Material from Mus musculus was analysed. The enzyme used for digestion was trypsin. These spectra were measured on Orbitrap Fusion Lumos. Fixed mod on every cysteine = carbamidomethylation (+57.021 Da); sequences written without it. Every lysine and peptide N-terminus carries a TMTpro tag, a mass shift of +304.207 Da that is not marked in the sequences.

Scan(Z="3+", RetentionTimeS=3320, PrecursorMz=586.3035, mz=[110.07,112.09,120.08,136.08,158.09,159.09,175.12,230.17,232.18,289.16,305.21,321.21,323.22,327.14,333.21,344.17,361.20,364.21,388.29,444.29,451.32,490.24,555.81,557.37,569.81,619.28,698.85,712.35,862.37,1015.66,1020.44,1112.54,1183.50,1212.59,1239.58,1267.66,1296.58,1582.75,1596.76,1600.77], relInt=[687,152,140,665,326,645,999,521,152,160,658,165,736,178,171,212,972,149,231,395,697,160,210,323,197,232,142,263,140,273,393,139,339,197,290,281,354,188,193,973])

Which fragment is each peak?
175.12	y1 +R
361.20	y2 +W
490.24	y3 +E
619.28	y4 +E
862.37	y6 +NE
1020.44	y8 +GT
1183.50	y9 +Y
1296.58	y10 +L
569.81	b7²⁺
1267.66	b8 +E
698.85	b9²⁺ +E
158.09	y1-NH3
344.17	y2-NH3
557.37	b2-NH3
112.09	imm(R-NH3)
136.08	imm(Y)
159.09	imm(W)
305.21	whole tag

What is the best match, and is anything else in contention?
1) RLYGTNEEEWR, 99%

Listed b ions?
b7, b8 and b9.

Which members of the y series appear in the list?
y1, y2, y3, y4, y6, y8, y9 and y10.

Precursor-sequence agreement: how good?
Compared with the calculated m/z (586.3028), the error amounts to +1.2 ppm.